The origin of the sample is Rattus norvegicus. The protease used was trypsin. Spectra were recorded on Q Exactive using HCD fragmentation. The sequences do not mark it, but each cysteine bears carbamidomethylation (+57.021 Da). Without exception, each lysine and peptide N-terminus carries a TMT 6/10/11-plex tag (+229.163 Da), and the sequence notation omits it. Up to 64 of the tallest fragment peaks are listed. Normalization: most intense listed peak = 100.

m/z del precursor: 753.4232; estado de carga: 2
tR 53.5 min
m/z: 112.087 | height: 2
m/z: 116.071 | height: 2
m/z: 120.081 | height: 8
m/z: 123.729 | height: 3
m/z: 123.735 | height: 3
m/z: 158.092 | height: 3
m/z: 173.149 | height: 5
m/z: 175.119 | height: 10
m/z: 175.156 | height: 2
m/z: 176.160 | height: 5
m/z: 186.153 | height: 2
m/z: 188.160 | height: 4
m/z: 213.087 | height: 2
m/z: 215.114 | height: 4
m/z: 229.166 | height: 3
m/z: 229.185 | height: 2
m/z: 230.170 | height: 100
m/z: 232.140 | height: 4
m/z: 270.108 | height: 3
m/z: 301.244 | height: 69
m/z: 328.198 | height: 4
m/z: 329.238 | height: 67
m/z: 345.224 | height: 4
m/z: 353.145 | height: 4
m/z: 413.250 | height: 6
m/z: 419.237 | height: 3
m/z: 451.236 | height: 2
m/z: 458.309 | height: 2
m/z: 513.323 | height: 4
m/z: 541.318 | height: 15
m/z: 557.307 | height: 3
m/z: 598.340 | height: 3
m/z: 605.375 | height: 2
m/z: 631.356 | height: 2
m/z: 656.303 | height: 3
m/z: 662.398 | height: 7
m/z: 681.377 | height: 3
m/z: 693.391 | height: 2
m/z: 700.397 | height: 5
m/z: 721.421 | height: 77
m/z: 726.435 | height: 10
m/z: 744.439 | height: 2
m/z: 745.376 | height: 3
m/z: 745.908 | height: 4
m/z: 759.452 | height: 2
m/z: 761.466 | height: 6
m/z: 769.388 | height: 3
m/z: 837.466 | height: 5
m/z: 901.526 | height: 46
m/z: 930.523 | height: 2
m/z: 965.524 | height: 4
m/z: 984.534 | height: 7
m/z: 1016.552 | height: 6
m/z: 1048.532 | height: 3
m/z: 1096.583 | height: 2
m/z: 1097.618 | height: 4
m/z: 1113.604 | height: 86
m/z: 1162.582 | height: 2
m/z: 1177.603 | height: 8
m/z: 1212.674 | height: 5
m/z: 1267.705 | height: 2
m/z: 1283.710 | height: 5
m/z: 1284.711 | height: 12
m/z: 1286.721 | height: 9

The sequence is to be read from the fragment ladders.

Precursor: m/z 753.4232; charge: 2+; neutral mass: 1504.832 Da.

y series, read from the C-terminus, starting from water plus a proton (19.018):
y1 175.119: +156.101 = R
y2 232.140: +57.021 = G
y3 345.224: +113.084 = L/I
y4 458.309: +113.085 = L/I
y5 605.375: +147.066 = F
y6 662.398: +57.023 = G
y7 761.466: +99.068 = V
y9 965.524: +204.058 = a mass that would fit G + M(+15.99)
y11 1177.603: +212.079 = a mass that would fit D + P
Last y ion to whole peptide (MH+): 328.24 = V with the terminal +229.16

In the b series, reading runs from the N-terminus and begins at a proton (1.007):
b1 329.238: +328.231 = V with the terminal +229.16
b3 541.318: +212.080 = a mass that would fit D + P
b4 598.340: +57.022 = G
b5 745.376: +147.036 = M(+15.99)
b? 1048.532: +303.156 = a mass that would fit F + R, or M(+15.99) + R

That gives V{212.080}GM(+15.99)VGFLLGR; these steps do not settle the rest. L = Leu or Ile.

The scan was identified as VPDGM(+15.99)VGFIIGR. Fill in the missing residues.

212.080: PD, 212.080 by calculation
The whole peptide comes to 1504.827 Da, against 1504.832 measured.

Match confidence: 99%
Ion assignments: 112.087 [imm R-NH3]; 120.081 [imm F]; 158.092 [y1-NH3]; 175.119 [y1]; 215.114 [y2-NH3]; 230.170 [cleaved tag]; 232.140 [y2]; 270.108 [int. PDG]; 301.244 [a1]; 328.198 [y3-NH3]; 329.238 [b1]; 345.224 [y3]; 458.309 [y4]; 513.323 [a3]; 541.318 [b3]; 598.340 [b4]; 605.375 [y5]; 662.398 [y6]; 681.377 [b5-CH4SO]; 721.421 [precursor-CH4SO²⁺]; 744.439 [y7-NH3]; 745.376 [b5]; 761.466 [y7]; 837.466 [b7-CH4SO]; 901.526 [y9-CH4SO]; 965.524 [y9]; 984.534 [b8-CH4SO]; 1016.552 [y10-CH4SO]; 1048.532 [b8]; 1097.618 [b9-CH4SO]; 1113.604 [y11-CH4SO]; 1177.603 [y11]